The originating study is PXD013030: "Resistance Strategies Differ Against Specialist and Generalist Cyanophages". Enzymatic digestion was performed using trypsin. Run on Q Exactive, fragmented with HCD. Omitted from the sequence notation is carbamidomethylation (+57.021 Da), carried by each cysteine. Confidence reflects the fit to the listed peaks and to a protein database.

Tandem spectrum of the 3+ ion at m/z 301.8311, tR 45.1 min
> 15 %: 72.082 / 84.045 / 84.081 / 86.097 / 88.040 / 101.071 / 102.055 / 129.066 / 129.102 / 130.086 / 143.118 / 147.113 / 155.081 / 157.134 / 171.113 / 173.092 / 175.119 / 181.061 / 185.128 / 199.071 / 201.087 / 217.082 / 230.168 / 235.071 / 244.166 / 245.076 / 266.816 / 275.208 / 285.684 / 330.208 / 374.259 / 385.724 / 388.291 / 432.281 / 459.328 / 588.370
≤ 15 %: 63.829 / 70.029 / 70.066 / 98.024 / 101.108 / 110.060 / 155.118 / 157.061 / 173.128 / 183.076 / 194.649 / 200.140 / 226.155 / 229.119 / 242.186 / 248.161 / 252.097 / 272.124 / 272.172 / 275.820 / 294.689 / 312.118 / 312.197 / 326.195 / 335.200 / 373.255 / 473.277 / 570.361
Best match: DEAEALKK [very strong, 99%]
Modified residues: none
Mass error: +0.6 ppm
Share of listed intensity explained: 53%
Bond coverage: 6 of 7
Precursor neutral mass: 902.471 Da
Residues the ladder does not order: D1-E2
Annotated peaks:
immonium E-18	84.045
immonium K-17	84.081
immonium L/I	86.097
a1	88.040
immonium K	101.108
immonium E	102.055
y1-18	129.102
y1-17	130.086
y1	147.113
y3^2	194.649
a2	217.082
y4^2	230.168
b2	245.076
internal AEA	272.124
y2	275.208
y5-18^2	285.684
y5^2	294.689
y6^2	330.208
y7-18^2	385.724
y3	388.291
y4	459.328
y5-18	570.361
y5	588.370